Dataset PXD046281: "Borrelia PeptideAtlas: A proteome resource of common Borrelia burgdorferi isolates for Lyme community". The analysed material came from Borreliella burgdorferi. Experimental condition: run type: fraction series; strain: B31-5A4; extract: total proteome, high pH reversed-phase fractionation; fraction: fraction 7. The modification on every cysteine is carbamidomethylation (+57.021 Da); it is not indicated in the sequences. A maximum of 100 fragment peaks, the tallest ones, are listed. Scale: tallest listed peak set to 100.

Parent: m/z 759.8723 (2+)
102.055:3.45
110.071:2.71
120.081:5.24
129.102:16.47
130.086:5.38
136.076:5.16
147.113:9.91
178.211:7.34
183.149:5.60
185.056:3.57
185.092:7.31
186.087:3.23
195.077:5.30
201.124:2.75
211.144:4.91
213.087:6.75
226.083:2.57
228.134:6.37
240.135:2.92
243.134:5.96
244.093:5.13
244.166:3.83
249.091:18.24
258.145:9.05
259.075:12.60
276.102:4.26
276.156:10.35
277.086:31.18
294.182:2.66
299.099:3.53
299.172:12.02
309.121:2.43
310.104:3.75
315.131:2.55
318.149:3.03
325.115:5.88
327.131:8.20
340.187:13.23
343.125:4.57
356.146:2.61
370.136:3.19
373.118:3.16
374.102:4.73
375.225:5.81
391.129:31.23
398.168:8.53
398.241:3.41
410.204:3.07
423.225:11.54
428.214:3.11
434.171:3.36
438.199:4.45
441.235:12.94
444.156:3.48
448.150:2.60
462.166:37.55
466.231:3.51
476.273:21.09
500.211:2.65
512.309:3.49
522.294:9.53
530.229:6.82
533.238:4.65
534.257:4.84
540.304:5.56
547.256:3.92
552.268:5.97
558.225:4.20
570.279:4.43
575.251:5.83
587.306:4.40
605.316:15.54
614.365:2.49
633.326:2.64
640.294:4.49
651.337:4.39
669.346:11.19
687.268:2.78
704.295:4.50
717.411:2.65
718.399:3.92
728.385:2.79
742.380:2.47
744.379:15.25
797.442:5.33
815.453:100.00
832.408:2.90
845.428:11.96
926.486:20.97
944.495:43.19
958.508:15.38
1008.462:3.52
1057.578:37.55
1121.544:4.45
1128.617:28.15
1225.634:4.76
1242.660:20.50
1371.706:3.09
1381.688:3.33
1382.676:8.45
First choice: M[+15.9949]ENALEPIETVEK
Est. probability: 99%
Modified residues: oxidation on M1
Molecular formula: C64H107N15O25S
Precursor mass error: +1.1 ppm
Share of listed intensity explained: 73%
Peak identities: 147.113 -> y1+ +K | 276.156 -> y2+ +E | 375.225 -> y3+ +V | 476.273 -> y4+ +T | 605.316 -> y5+ +E | 718.399 -> y6+ +I | 815.453 -> y7+ +P | 944.495 -> y8+ +E | 1057.578 -> y9+ +L | 1128.617 -> y10+ +A | 1242.660 -> y11+ +N | 1371.706 -> y12+ +E | 277.086 -> b2+ +M[+15.9949]E | 391.129 -> b3+ +N | 462.166 -> b4+ +A | 575.251 -> b5+ +L | 704.295 -> b6+ +E | 129.102 -> y1-H2O+ | 130.086 -> y1-NH3+ | 258.145 -> y2-H2O+ | 587.306 -> y5-H2O+ | 797.442 -> y7-H2O+ | 926.486 -> y8-H2O+ | 1225.634 -> y11-NH3+ | 213.087 -> b2-CH4SO+ | 259.075 -> b2-H2O+ | 327.131 -> b3-CH4SO+ | 373.118 -> b3-H2O+ | 374.102 -> b3-NH3+ | 398.168 -> b4-CH4SO+ | 444.156 -> b4-H2O+ | 558.225 -> b5-NH3+ | 640.294 -> b6-CH4SO+ | 687.268 -> b6-NH3+ | 249.091 -> a2+ | 434.171 -> a4+ | 547.256 -> a5+ | 183.149 -> internal-PI-CO | 186.087 -> internal-NA | 201.124 -> internal-TV | 211.144 -> internal-PI | 226.083 -> internal-EN-H2O | 243.134 -> internal-LE | 244.093 -> internal-EN | 299.172 -> internal-NAL | 315.131 -> internal-ENA | 340.187 -> internal-LEP | 428.214 -> internal-ENAL | 441.235 -> internal-PIET | 540.304 -> internal-PIETV | 669.346 -> internal-PIETVE | 102.055 -> imm(E)